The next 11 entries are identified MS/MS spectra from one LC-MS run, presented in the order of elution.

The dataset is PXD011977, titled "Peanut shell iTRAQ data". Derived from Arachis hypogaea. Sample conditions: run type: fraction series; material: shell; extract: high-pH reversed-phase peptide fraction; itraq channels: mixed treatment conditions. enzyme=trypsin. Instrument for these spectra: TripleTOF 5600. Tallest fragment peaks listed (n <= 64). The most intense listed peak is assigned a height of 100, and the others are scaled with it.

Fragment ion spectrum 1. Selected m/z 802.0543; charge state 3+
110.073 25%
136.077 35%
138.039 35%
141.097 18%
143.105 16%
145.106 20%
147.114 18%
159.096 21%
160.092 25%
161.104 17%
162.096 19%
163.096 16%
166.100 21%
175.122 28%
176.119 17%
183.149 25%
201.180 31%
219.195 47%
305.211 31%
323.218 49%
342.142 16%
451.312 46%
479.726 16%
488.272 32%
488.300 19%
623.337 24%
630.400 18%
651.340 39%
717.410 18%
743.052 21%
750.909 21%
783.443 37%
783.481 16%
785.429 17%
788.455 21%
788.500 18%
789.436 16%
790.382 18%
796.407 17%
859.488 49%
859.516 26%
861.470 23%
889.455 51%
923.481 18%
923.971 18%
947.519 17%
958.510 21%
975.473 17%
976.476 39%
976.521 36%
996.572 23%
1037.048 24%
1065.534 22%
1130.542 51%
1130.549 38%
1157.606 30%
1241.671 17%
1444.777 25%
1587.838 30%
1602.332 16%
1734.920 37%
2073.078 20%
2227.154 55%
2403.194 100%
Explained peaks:
175.122,y1 +R
630.400,y6
717.410,y7 +S
788.455,y8 +A
859.488,y9 +A
996.572,y10 +H
1241.671,y13 +GGM
796.407,p-17^3+
110.073,imm. H
305.211,whole tag
Possible identities:
1. [iTRAQ8plex]-TETSPEDVGGMHAASGILTAR, probability 90%
Formula: C93[13C]7H166N29[15N]O36S
Observed mass: 2403.141 Da

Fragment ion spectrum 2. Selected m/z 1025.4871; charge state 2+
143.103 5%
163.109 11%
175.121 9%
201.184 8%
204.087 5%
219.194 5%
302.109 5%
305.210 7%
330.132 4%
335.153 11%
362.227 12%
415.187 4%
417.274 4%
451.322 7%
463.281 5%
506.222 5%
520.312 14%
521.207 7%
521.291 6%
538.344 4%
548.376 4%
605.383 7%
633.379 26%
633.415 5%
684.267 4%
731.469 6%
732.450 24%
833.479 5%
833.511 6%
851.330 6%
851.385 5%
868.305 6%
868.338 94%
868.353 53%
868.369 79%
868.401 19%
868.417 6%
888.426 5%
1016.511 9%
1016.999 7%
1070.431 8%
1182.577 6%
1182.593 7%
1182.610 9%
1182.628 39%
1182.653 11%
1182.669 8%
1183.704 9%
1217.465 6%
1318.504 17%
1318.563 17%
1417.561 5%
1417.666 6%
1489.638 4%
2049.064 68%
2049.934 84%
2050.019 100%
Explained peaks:
175.121,y1 +R
335.153,y2 +C[Carbamidomethyl]
521.207,y4 +GE
684.267,y5 +Y
868.369,y7 +PS
1070.431,y9 +SD
1217.465,y10 +F
1318.563,y11 +T
1417.561,y12 +V
362.227,b1 +[iTRAQ8plex]-G
463.281,b2 +T
520.312,b3 +G
633.379,b4 +L
732.450,b5 +V
833.511,b6 +T
1182.628,b9 +FSD
851.330,y7-17
605.383,a4
1016.511,p-18^2+
1016.999,p-17^2+
305.210,whole tag
Possible identities:
1. [iTRAQ8plex]-GTGLVTFSDPSYGEC[Carbamidomethyl]R, probability 99%
Formula: C81[13C]7H136N23[15N]O30S
Observed mass: 2048.960 Da

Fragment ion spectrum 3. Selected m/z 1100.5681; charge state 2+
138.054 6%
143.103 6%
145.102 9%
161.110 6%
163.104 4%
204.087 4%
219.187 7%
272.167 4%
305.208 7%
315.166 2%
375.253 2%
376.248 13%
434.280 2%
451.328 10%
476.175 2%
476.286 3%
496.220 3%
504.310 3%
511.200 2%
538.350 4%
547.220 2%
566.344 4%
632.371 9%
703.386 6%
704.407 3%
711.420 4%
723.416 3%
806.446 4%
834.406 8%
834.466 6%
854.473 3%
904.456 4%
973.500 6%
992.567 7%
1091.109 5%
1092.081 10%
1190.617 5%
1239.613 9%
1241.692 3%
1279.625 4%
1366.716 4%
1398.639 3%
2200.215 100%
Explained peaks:
451.328,y1 +K[iTRAQ8plex]
566.344,y2 +D
992.567,y6
1366.716,y10
376.248,b1 +[iTRAQ8plex]-A
504.310,b2 +Q
632.371,b3 +Q
703.386,b4 +A
834.466,b5 +M
434.280,y1-17
904.456,b6-17
1190.617,b9-18
806.446,a5
1092.081,p-17^2+
305.208,whole tag
Possible identities:
1. [iTRAQ8plex]-AQQAMSSLSPESLDK[iTRAQ8plex], probability 99%
Formula: C79[13C]14H158N24[15N]2O32S
Observed mass: 2199.122 Da

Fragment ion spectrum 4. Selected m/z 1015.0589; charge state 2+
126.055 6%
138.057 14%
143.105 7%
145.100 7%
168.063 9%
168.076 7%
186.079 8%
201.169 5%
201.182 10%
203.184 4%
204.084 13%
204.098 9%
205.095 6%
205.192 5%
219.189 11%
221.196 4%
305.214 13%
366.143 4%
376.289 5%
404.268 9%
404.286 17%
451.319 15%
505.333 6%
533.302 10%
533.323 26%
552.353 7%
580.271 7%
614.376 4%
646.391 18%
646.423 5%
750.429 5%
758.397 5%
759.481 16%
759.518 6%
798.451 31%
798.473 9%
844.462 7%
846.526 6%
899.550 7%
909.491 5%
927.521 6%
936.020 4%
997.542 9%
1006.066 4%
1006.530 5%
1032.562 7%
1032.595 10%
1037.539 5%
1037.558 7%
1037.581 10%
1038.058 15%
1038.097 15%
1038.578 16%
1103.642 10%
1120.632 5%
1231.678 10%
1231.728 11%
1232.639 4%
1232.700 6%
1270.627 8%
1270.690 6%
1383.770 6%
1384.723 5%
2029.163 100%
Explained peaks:
451.319,y1 +K[iTRAQ8plex]
614.376,y2 +Y
798.473,y4 +PS
997.542,y6 +AQ
1270.627,y9 +SAD
1383.770,y10 +L
404.286,b1 +[iTRAQ8plex]-V
533.323,b2 +E
646.423,b3 +I
759.481,b4 +L
846.526,b5 +S
1032.595,b7 +AD
1103.642,b8 +A
1231.678,b9 +Q
909.491,y5-17
899.550,b6-18
376.289,a1
505.333,a2
1006.066,p-18^2+
1006.530,p-17^2+
2029.163,p
305.214,whole tag
1232.700,b9 isotope
Possible identities:
1. [iTRAQ8plex]-VEILSADAQPSYK[iTRAQ8plex], probability 99%
Formula: C77[13C]14H149N21[15N]2O28
Observed mass: 2028.103 Da

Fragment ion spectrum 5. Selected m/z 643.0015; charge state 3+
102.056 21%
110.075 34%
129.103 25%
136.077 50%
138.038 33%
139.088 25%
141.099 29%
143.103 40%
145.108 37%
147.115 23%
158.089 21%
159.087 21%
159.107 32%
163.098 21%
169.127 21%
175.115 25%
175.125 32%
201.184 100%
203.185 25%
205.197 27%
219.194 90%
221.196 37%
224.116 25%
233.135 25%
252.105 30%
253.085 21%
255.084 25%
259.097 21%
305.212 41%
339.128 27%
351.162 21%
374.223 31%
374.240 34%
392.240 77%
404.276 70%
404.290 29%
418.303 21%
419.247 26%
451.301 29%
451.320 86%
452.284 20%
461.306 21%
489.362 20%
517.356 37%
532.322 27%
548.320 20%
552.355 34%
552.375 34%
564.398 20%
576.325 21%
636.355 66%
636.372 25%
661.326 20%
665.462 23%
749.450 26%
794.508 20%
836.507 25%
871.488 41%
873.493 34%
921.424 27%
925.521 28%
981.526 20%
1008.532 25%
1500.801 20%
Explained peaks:
175.115,y1 +R
921.424,y7
392.240,b1 +[iTRAQ8plex]-S
636.372,b3 +PF
749.450,b4 +L
158.089,y1-17
661.326,y5-17
873.493,b6-18
461.306,a2
102.056,imm. E
305.212,whole tag
Possible identities:
1. [iTRAQ8plex]-SPFLAADNENFLER, probability 90%
Formula: C79[13C]7H131N22[15N]O27
Observed mass: 1925.983 Da

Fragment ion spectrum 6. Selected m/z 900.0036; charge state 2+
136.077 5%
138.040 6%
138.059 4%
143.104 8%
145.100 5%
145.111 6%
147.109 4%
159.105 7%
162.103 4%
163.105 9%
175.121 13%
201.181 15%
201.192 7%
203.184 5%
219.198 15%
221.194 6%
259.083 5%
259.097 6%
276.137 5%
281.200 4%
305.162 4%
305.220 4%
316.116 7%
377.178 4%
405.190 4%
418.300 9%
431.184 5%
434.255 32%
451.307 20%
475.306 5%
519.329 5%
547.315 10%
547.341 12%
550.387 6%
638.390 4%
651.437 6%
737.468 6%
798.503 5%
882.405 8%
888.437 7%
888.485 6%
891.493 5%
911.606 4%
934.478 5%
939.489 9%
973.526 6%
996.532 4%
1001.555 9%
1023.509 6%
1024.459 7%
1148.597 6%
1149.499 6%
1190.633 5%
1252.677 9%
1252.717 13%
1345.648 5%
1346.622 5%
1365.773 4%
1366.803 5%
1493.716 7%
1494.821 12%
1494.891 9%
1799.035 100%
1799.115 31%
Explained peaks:
451.307,y1 +K[iTRAQ8plex]
550.387,y2 +V
651.437,y3 +T
798.503,y4 +F
911.606,y5 +L
1252.717,y8 +PED
1365.773,y9 +L
434.255,b1 +[iTRAQ8plex]-E
547.341,b2 +L
888.485,b5 +PED
1001.555,b6 +L
1148.597,b7 +F
519.329,a2
891.493,p-17^2+
1799.035,p
Possible identities:
1. [iTRAQ8plex]-ELPEDLFTVK[iTRAQ8plex], probability 99%
Formula: C69[13C]14H135N17[15N]2O24
From protein: Arf-GAP domain-containing protein (Ahy_A05g023106, A0A445D2X9)
Observed mass: 1797.993 Da

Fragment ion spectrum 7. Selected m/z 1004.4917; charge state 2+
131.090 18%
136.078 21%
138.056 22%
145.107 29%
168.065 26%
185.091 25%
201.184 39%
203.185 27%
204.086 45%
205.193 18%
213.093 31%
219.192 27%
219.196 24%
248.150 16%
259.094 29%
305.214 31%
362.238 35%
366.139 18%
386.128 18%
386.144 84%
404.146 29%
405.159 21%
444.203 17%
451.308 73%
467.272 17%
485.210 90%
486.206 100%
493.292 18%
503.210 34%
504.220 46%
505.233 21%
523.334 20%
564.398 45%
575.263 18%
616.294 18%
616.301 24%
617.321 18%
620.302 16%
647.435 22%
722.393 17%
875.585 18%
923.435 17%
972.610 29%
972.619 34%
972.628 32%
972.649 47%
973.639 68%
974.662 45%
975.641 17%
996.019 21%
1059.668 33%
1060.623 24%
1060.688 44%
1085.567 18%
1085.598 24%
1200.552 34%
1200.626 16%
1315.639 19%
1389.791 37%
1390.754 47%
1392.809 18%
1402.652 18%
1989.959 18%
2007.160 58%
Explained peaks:
722.393,y6
1085.567,y9 +TYV
1200.626,y10 +D
1315.639,y11 +D
1402.652,y12 +S
362.238,b1 +[iTRAQ8plex]-G
493.292,b2 +M
923.435,b6
996.019,p-17^2+
136.078,imm. Y
305.214,whole tag
Possible identities:
1. [iTRAQ8plex]-GMISDDTYVVFETAR, probability 90%
Formula: C81[13C]7H138N21[15N]O29S
Observed mass: 2006.969 Da

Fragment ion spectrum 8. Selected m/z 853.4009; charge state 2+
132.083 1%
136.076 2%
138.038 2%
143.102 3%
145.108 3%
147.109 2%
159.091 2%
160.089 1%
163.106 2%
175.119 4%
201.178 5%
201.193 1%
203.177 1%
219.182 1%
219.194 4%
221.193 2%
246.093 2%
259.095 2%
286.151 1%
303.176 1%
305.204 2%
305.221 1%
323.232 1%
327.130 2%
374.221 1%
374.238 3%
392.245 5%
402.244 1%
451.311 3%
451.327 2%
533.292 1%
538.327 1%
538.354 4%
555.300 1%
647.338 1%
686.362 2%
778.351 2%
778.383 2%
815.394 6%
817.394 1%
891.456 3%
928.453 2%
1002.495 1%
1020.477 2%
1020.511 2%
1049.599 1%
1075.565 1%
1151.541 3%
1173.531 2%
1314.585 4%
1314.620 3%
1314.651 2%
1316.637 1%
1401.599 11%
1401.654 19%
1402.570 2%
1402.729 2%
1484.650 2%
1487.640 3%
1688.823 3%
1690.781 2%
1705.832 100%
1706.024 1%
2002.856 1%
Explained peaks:
175.119,y1 +R
303.176,y2 +Q
402.244,y3 +V
533.292,y4 +M
647.338,y5 +N
778.383,y6 +M
891.456,y7 +I
1020.511,y8 +E
1151.541,y9 +M
1314.585,y10 +Y
392.245,b1 +[iTRAQ8plex]-S
555.300,b2 +Y
686.362,b3 +M
815.394,b4 +E
928.453,b5 +I
1173.531,b7 +MN
286.151,y2-17
1002.495,y8-18
1705.832,p
136.076,imm. Y
Possible identities:
1. [iTRAQ8plex]-SYMEIMNMVQR, probability 99%
Formula: C65[13C]7H120N19[15N]O21S3
Observed mass: 1704.787 Da

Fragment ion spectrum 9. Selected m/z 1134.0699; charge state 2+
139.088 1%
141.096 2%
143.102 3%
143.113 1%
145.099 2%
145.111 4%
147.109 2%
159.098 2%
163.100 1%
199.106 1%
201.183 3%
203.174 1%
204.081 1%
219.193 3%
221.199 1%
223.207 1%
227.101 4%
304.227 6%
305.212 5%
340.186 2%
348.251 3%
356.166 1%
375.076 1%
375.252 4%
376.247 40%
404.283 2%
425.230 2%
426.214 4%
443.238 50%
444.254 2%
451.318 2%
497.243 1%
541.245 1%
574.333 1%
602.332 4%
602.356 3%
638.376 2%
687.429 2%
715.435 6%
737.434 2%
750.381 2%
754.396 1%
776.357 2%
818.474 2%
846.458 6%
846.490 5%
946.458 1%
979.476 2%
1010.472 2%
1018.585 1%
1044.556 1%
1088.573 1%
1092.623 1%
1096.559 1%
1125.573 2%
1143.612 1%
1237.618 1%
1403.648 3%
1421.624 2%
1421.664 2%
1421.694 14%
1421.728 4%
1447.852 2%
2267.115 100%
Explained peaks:
443.238,y4
776.357,y7 +FAD
1010.472,y9 +SF
1237.618,y11 +IN
1421.694,y13 +PS
946.458,y17^2+
376.247,b1 +[iTRAQ8plex]-A
602.356,b3 +PE
715.435,b4 +I
846.458,b5 +M
1143.612,b8 +PSI
1096.559,b17^2+
425.230,y4-18
426.214,y4-17
541.245,y5-17
497.243,y9-17^2+
1403.648,y13-18
348.251,a1
574.333,a3
687.429,a4
818.474,a5
1125.573,p-17^2+
199.106,internal PE-28
227.101,internal PE
340.186,internal PEI
305.212,whole tag
Possible identities:
1. [iTRAQ8plex]-APEIMPSINSFFADPNRG, probability 99%
Formula: C94[13C]7H155N26[15N]O30S
Observed mass: 2266.125 Da

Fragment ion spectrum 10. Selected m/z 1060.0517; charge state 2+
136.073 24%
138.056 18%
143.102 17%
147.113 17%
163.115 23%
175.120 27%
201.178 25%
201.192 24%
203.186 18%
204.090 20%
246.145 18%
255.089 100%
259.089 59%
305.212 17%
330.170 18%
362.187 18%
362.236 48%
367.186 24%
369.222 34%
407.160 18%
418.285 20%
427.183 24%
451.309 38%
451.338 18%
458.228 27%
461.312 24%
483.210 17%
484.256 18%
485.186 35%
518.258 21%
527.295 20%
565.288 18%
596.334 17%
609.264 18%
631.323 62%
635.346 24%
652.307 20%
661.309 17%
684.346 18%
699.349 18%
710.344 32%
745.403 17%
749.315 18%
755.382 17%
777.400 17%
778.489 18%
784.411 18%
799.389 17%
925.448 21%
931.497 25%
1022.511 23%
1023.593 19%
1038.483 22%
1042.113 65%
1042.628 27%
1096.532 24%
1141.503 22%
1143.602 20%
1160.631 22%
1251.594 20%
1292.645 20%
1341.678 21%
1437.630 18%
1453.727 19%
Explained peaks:
175.120,y1 +R
755.382,y6
1341.678,y11
362.236,b1 +[iTRAQ8plex]-G
461.312,b2 +V
778.489,b5 +LGF
305.212,whole tag
Possible identities:
1. [iTRAQ8plex]-GVLGFLESQENFAFTR, probability 90%
Formula: C90[13C]7H147N24[15N]O28
From protein: DNA-directed RNA polymerase subunit beta (Ahy_B10g104612, A0A444X610)
Observed mass: 2118.089 Da

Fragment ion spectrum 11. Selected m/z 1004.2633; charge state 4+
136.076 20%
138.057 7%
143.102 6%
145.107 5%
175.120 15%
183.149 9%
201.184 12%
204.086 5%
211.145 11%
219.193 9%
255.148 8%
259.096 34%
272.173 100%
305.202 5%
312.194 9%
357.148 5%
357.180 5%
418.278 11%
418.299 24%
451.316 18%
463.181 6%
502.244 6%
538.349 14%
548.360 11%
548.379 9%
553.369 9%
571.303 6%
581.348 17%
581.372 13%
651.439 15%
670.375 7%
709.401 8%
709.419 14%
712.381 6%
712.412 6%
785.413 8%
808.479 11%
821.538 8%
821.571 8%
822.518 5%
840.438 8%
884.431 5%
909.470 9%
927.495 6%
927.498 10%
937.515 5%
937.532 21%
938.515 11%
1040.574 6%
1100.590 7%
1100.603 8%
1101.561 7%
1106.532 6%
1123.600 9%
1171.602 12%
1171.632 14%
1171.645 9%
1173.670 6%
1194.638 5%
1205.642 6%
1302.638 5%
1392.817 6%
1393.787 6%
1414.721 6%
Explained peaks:
175.120,y1 +R
272.173,y2 +P
670.375,y6
785.413,y7 +D
1106.532,y10 +SYA
1205.642,y11 +V
418.299,b1 +[iTRAQ8plex]-L
581.348,b2 +Y
712.412,b3 +M
840.438,b4 +Q
927.495,b5 +S
1040.574,b6 +L
1414.721,b10
255.148,y2-17
1101.561,y21-18^2+
909.470,b5-18
1123.600,b7-18
1194.638,b8-18
553.369,a2
183.149,internal PI-28
211.145,internal PI
312.194,internal PLT
357.180,internal DGAL
463.181,internal PSYD
136.076,imm. Y
Possible identities:
1. [iTRAQ8plex]-LYMQSLTASDVAPIPLTPSYDGALVSYADGILDPR, probability 90%
Formula: C174[13C]7H285N42[15N]O57S
From protein: Peptidase S9 prolyl oligopeptidase catalytic domain-containing protein (Ahy_A01g004743, A0A445EWY5)
Observed mass: 4013.024 Da